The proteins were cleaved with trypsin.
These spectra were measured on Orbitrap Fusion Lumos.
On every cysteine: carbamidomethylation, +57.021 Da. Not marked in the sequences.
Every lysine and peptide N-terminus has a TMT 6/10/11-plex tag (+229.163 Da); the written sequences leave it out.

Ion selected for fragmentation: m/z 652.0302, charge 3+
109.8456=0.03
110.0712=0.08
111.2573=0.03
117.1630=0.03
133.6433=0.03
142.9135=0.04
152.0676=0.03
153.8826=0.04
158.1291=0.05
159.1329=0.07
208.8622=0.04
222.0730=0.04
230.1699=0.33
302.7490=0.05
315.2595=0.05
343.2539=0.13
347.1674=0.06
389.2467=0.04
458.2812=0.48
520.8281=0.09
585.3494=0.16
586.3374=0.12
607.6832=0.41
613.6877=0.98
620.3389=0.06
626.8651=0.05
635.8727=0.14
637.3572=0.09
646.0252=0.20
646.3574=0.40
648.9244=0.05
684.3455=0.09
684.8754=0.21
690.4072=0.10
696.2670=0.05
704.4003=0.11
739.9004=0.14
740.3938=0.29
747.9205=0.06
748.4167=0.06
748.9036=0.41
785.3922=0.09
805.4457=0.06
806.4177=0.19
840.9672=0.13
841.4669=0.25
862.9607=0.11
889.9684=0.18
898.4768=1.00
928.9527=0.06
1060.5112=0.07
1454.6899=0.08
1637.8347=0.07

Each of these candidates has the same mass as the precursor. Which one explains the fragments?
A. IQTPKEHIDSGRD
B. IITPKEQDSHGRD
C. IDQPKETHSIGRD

C, which is IDQPKETHSIGRD.

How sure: almost certain
Fragment ions: y_3 at 347.1674; y_6 at 684.3455; y_7 at 785.3922; y_10^2+ at 684.8754; y_11^2+ at 748.9036; y_12^2+ at 806.4177; b_1 at 343.2539; b_2 at 458.2812; b_3 at 586.3374; b_5^2+ at 520.8281; b_6^2+ at 585.3494; b_7^2+ at 635.8727; b_8^2+ at 704.4003; b_9^2+ at 747.9205; y_11-H2O^2+ at 739.9004; y_11-NH3^2+ at 740.3938; b_7-H2O^2+ at 626.8651; a_1 at 315.2595; precursor-H2O^3+ at 646.0252; precursor-NH3^3+ at 646.3574; imm. H at 110.0712; tag ion at 230.1699; b_9^2+ 13C at 748.4167